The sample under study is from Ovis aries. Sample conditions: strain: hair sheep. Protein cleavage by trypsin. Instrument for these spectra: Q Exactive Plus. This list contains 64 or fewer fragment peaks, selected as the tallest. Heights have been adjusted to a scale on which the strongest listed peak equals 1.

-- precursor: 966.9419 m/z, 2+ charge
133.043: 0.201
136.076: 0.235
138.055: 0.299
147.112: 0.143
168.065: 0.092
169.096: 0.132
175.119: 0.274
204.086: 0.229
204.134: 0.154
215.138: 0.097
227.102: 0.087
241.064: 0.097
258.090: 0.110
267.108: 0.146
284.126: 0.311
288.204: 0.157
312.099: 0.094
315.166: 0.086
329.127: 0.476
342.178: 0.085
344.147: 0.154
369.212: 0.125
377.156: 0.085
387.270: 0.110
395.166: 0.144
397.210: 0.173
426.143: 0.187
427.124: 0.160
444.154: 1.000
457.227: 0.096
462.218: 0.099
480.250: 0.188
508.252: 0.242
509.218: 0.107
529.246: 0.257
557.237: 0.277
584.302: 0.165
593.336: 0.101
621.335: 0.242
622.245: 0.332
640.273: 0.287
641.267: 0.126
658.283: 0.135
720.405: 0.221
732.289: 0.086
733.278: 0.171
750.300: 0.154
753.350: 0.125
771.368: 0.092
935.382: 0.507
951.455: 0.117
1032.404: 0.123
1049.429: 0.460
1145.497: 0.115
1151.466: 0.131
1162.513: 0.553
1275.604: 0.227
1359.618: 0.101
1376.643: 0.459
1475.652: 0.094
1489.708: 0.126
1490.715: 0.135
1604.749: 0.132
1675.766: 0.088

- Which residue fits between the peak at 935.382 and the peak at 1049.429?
  For a gap of 114.047, the match is asparagine (N), with residue mass 114.043.

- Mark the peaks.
  147.112 y1 +K, 204.134 y2 +G, 462.218 y4 +EE, 622.245 y5 +C(cam), 750.300 y6 +Q, 935.382 y8 +GQ, 1049.429 y9 +N, 1162.513 y10 +L, 1275.604 y11 +I, 1376.643 y12 +T, 1489.708 y13 +I, 1604.749 y14 +D, 258.090 b2 +C(cam)P, 329.127 b3 +A, 444.154 b4 +D, 557.237 b5 +I, 658.283 b6 +T, 771.368 b7 +I, 315.166 y3-H2O, 732.289 y6-H2O, 733.278 y6-NH3, 1032.404 y9-NH3, 1145.497 y10-NH3, 1359.618 y12-NH3, 426.143 b4-H2O, 640.273 b6-H2O, 753.350 b7-H2O, 133.043 a1, 529.246 a5, 169.096 int. PA, 215.138 int. IT, 397.210 int. PADI, 1490.715 y13 13C

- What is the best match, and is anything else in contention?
  C(cam)PADITILNGQQC(cam)EEGK (99%)

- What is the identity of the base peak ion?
  m/z 444.154 represents b4, namely the first 4 residues (CPAD), charge 1+.

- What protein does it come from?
  ADAM metallopeptidase domain 32 (ADAM32, A0AC11CEP7), residues 473 to 489.

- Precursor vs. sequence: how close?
  The computed m/z is 966.9431; the error is therefore -1.3 ppm.

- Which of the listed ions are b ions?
  b2, b3, b4, b5, b6 and b7.